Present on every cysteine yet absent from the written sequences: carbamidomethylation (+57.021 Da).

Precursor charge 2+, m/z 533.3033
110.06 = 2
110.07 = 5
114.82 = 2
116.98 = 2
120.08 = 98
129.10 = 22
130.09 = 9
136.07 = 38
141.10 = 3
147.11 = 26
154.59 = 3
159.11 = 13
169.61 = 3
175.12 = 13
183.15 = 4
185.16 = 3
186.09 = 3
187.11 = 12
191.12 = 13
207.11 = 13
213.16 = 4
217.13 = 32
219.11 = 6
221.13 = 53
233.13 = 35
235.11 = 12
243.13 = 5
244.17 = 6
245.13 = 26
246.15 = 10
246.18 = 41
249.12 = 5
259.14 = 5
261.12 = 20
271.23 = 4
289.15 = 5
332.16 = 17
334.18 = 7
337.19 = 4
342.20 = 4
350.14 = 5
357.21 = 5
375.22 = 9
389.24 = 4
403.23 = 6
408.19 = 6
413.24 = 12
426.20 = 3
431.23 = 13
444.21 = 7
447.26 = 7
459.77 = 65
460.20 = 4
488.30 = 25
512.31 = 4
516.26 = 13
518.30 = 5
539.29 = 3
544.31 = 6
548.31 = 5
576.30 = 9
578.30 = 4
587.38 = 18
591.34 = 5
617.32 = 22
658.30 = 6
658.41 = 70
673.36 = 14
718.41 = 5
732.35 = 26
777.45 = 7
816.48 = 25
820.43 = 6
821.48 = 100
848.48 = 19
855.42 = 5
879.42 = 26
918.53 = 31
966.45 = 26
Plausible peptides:
1) FPYAVLEVK | 0.99
Modifications: none
Theoretical neutral mass: 1064.5906 Da
Matched intensity: 66%
Bond coverage: 8 of 8
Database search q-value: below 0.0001
Source protein: Vacuolar transporter chaperone complex subunit 4 (VTC4, P47075)
Position in protein: 420-428
Species: Saccharomyces cerevisiae
Order not shown by the fragments: none
Interpreted peaks: [(147.11, "y1"), (246.18, "y2"), (375.22, "y3"), (488.30, "y4"), (587.38, "y5"), (658.41, "y6"), (821.48, "y7"), (918.53, "y8"), (459.77, "y8²⁺"), (245.13, "b2"), (408.19, "b3"), (578.30, "b5"), (820.43, "b7"), (129.10, "y1-H2O"), (130.09, "y1-NH3"), (357.21, "y3-H2O"), (673.36, "b6-H2O"), (217.13, "a2"), (185.16, "internal-VL-CO"), (207.11, "internal-YA-CO"), (213.16, "internal-VL"), (233.13, "internal-PY-CO"), (235.11, "internal-YA"), (243.13, "internal-LE"), (261.12, "internal-PY"), (332.16, "internal-PYA"), (334.18, "internal-YAV"), (342.20, "internal-VLE"), (413.24, "internal-AVLE"), (431.23, "internal-PYAV"), (447.26, "internal-YAVL"), (544.31, "internal-PYAVL"), (120.08, "imm F"), (136.07, "imm Y")]

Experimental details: Source organism: Saccharomyces cerevisiae. The sample: method: Orbitrap Fusion Lumos, C-terminal FLAG tag dataset. The digest was prepared with trypsin.